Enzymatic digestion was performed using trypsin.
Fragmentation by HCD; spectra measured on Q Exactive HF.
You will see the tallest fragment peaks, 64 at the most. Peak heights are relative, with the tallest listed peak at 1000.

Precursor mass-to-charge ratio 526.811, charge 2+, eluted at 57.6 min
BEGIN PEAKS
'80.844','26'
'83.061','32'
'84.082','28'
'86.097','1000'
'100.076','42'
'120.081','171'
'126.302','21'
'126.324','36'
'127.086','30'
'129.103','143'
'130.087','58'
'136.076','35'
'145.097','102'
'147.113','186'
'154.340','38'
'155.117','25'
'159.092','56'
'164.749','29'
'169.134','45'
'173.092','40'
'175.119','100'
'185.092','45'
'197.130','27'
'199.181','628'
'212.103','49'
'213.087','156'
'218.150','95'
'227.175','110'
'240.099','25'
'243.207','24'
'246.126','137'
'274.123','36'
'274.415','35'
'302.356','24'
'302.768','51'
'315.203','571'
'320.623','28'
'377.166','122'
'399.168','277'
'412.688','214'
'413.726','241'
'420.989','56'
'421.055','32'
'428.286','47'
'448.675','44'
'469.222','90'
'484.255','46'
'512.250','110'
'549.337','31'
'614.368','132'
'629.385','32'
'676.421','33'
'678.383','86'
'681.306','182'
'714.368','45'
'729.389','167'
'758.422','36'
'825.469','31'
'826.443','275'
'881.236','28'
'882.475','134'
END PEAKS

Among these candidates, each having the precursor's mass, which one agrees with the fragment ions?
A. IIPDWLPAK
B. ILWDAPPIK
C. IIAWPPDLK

IIPDWLPAK, listed as A. Match counts for b and y ions: 9 for A, 4 for B and 4 for C.

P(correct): 99%
Fragment assignments: 84.082 = Imm-K-NH3, 86.097 = Imm-L/I, 129.103 = y1-H2O, 130.087 = y1-NH3, 147.113 = y1, 159.092 = Imm-W, 185.092 = int(PD-CO), 199.181 = a2, 213.087 = int(PD), 218.150 = y2, 227.175 = b2, 315.203 = y3, 399.168 = int(PDW), 413.726 = y7(2+), 428.286 = y4, 512.250 = int(IPDW), 614.368 = y5, 729.389 = y6, 826.443 = y7